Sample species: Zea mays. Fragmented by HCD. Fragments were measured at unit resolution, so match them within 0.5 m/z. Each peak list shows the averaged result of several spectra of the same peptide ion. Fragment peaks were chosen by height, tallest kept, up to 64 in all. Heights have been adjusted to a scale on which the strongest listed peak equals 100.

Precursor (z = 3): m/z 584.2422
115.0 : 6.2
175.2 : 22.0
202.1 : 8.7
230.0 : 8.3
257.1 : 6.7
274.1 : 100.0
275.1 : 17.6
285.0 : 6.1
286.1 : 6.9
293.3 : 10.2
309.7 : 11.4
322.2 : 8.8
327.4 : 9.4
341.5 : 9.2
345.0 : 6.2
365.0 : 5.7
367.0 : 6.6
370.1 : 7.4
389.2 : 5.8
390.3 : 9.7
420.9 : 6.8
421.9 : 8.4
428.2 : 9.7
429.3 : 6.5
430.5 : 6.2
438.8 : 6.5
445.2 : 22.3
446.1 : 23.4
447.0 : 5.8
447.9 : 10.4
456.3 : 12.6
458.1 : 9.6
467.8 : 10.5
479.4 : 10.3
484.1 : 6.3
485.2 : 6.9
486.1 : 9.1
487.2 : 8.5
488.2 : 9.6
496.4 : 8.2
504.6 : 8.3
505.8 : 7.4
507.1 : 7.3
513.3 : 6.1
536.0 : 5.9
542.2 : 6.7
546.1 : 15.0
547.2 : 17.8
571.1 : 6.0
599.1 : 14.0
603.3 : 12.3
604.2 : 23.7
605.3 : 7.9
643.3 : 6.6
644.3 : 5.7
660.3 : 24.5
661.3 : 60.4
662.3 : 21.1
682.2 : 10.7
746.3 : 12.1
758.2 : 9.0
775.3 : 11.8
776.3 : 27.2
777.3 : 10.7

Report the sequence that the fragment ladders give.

Precursor m/z = 584.2422, charge = 3+, neutral mass = 1749.705 Da.

y ions: C-terminus first, starting mass water plus a proton (19.018):
y2 274.1: +255.1 = a gap that may be R + V (this step gives no order)
y3 389.2: +115.1 = D
y4 446.1: +56.9 = G
y5 547.2: +101.1 = T
y6 604.2: +57.0 = G
y7 661.3: +57.1 = G
y8 776.3: +115.0 = D
Beyond the last y ion, up to the whole peptide (MH+): 974.4 = an open gap

Here is the b series, read from the N-terminus and starting from a proton (1.007):
b ion 115.0: +114.0 = a mass that would fit N, or G + G
b ion 202.1: +87.1 = S
b ion 486.1: +284.0 = a gap that may be F + H, or H + M(+15.99), or K/Q + R (this step gives no order)
b ion 599.1: +113.0 = L/I
b ion 746.3: +147.2 = a mass that would fit F, or M(+15.99)

From b 746.3, y 776.3 and the neutral mass: 229.1 = a gap that may be D + N, or K/Q + T (this step gives no order)

The steps fix [114.0 Da]S[284.0 Da]L[147.2 Da][229.1 Da]DGGTGD[255.1 Da], where a mass stands for residues that they leave open. I and L are not distinguished.

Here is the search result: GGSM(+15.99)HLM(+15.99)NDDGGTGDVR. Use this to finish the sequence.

114.0: GG, 114.043 by calculation
284.0: M(+15.99)H, 284.094 by calculation
147.2: M(+15.99), 147.035 by calculation
229.1: ND, 229.070 by calculation
255.1: VR, 255.170 by calculation
Whole peptide: calculated 1749.705 Da, measured 1749.705.

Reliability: 0.99
Peaks accounted for: 274.1 y2; 661.3 y7; 776.3 y8; 604.2 y6; 446.1 y4; 175.2 y1 or b4²⁺; 662.3 y7 M+1; 547.2 y5; 546.1 b10²⁺ or y15³⁺; 599.1 b6; 746.3 b7; 775.3 y14²⁺; 682.2 b14²⁺; 777.3 y8 M+1; 428.2 y4-H2O; 458.1 a5; 488.2 b9²⁺; 486.1 b5; 202.1 b3; 605.3 y6 M+1; 257.1 y2-NH3; 643.3 y7-H2O; 115.0 b2; 389.2 y3; 447.0 y4 M+1